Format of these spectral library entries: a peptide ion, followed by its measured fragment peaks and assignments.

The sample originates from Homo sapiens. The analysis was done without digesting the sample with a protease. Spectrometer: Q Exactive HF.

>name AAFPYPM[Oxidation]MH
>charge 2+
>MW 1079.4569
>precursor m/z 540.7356
102.055, 0.03
110.072, 0.03 <imm(H)>
115.087, 0.05 <a2>
120.081, 0.61 <imm(F)>
129.103, 0.54
136.076, 0.30 <imm(Y)>
143.082, 0.15 <b2>
143.118, 0.06
147.113, 0.04
171.113, 0.04
173.093, 0.03
173.129, 0.05
178.154, 0.06
182.082, 0.05
187.145, 0.42
191.085, 0.08
199.108, 0.03
200.140, 0.04
201.124, 0.05
215.140, 0.15
233.129, 0.13
240.135, 0.05
245.129, 0.08
261.124, 0.07
287.118, 0.04 <y2>
290.151, 0.03 <b3>
311.147, 0.04
358.733, 0.06
376.137, 0.06 <int. PM[Oxidation]M>
439.293, 0.04
467.208, 0.13 <y4-CH4SO>
517.336, 0.08
531.207, 0.66 <y4>
536.279, 0.05
603.633, 0.04
616.405, 0.07
619.406, 0.05
636.255, 0.06 <int. PYPM[Oxidation]M>
637.696, 0.03
658.328, 0.05
694.271, 0.19 <y5>
703.438, 0.26
720.076, 0.03
727.326, 0.16 <y6-CH4SO>
782.365, 0.05
791.324, 1.00 <y6>
829.543, 0.06
849.467, 0.06
865.366, 0.07
866.501, 0.82
879.451, 0.03
938.393, 0.21 <y7>
965.419, 0.05
982.445, 0.15
1079.464, 0.10
1079.542, 0.10
1079.589, 0.05
1128.601, 0.07
1161.425, 0.07
1284.688, 0.11
1355.766, 0.11
1383.761, 0.13
1400.716, 0.12
1496.842, 0.11
Certainty: 95%
Alternatives: AAFPYPMM[Oxidation]H (confidence 5%)

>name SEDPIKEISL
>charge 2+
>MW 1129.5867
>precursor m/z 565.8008
102.055, 0.02 <imm(E)>
110.072, 0.05
120.081, 0.09
129.103, 0.35
132.102, 0.08 <y1>
136.076, 0.06
171.077, 0.02
173.129, 0.06
178.152, 0.04
183.150, 0.02
189.088, 0.12 <a2>
201.124, 0.03 <y2-H2O>
215.140, 0.02
217.083, 0.12 <b2>
219.135, 0.12 <y2>
226.156, 0.02
240.135, 0.04
243.135, 0.03
245.187, 0.04
332.110, 0.08 <b3>
373.173, 0.02
429.163, 0.02 <b4>
454.268, 0.02 <int. DPIK>
468.284, 0.02 <int. PIKE>
492.276, 0.02
561.308, 0.02
581.368, 0.04 <int. PIKEI>
583.311, 0.02
586.300, 0.02
589.358, 0.04 <y5>
629.379, 0.03
645.414, 0.02
668.401, 0.04 <int. PIKEIS>
696.395, 0.04
702.441, 0.02 <y6>
758.498, 0.10
772.382, 0.03
781.376, 0.02 <b7-H2O>
783.428, 0.04
799.387, 0.09 <b7>
799.496, 0.21 <y7>
810.486, 0.04
812.491, 0.02
839.517, 0.03
858.489, 0.02
869.459, 0.05
871.474, 0.03
873.526, 0.21
884.477, 0.02 <a8>
886.486, 0.17
912.471, 0.13 <b8>
914.523, 0.10 <y8>
967.575, 0.02
971.576, 0.12
981.490, 0.03 <b9-H2O>
999.503, 0.07 <b9>
999.568, 0.21
1002.568, 0.36
1012.552, 0.03
1017.581, 0.03
1113.638, 0.20
1120.943, 0.02
1130.664, 1.00
1495.780, 0.09
Certainty: 99%

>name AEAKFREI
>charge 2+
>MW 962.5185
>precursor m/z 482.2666
102.055, 0.01 <imm(E)>
120.081, 0.01 <imm(F)>
129.103, 0.28
136.076, 0.02
147.113, 0.02
155.082, 0.02
173.093, 0.12 <a2>
178.151, 0.02
197.165, 0.02
200.140, 0.05 <int. AK>
201.088, 0.15 <b2>
226.156, 0.02
242.187, 0.01
249.124, 0.01
272.125, 0.02 <b3>
402.723, 0.01
416.252, 0.05
417.247, 0.01 <y3>
464.257, 0.02
564.315, 0.30 <y4>
583.029, 0.01
650.358, 0.05
686.386, 0.05
692.411, 0.25 <y5>
703.382, 0.02
721.390, 0.22
746.423, 0.02 <y6-NH3>
761.396, 0.03
763.448, 0.82 <y6>
803.479, 0.01
832.436, 0.04 <b7>
834.474, 0.11
850.442, 0.19
874.480, 0.16 <y7-H2O>
884.501, 0.03
892.492, 0.12 <y7>
901.472, 0.01
917.523, 0.02
945.543, 0.05
962.572, 0.15
963.528, 1.00 <p>
1059.592, 0.01
Certainty: 99%

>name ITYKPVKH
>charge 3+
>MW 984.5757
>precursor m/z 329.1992
110.072, 0.09 <imm(H)>
120.081, 0.02
129.103, 1.00
130.087, 0.02
132.102, 0.03
136.076, 0.07 <imm(Y)>
141.066, 0.05
142.123, 0.03
147.113, 0.04
154.947, 0.03
156.077, 0.39 <y1>
159.077, 0.05
169.134, 0.06
174.993, 0.04
178.151, 0.03
186.124, 0.03
187.072, 0.02
187.144, 0.04 <a2>
197.129, 0.08 <b2-H2O>
200.140, 0.02
216.985, 0.03
228.171, 0.03
231.125, 0.03
237.124, 0.39
240.135, 0.03
260.198, 0.07
265.119, 0.02
266.162, 0.02 <y2-H2O>
268.941, 0.03
271.152, 0.03
273.180, 0.07
284.173, 0.12 <y2>
286.152, 0.02
292.167, 0.05
307.214, 0.03
314.220, 0.02
319.187, 0.05
325.224, 0.22 <int. KPV>
341.200, 0.45
343.235, 0.02
355.197, 0.24
383.241, 0.03 <y3>
385.187, 0.02
411.237, 0.02
413.252, 0.02
444.273, 0.05
453.320, 0.06 <int. KPVK>
480.294, 0.31 <y4>
524.271, 0.04
528.327, 0.04
541.347, 0.02
559.358, 0.02
590.379, 0.02
608.390, 0.24 <y5>
681.391, 0.06
727.460, 0.03
737.444, 0.03
755.454, 0.02
771.457, 0.04 <y6>
783.511, 0.02
785.445, 0.03
857.534, 0.12
872.500, 0.04 <y7>
909.507, 0.06
Certainty: 99%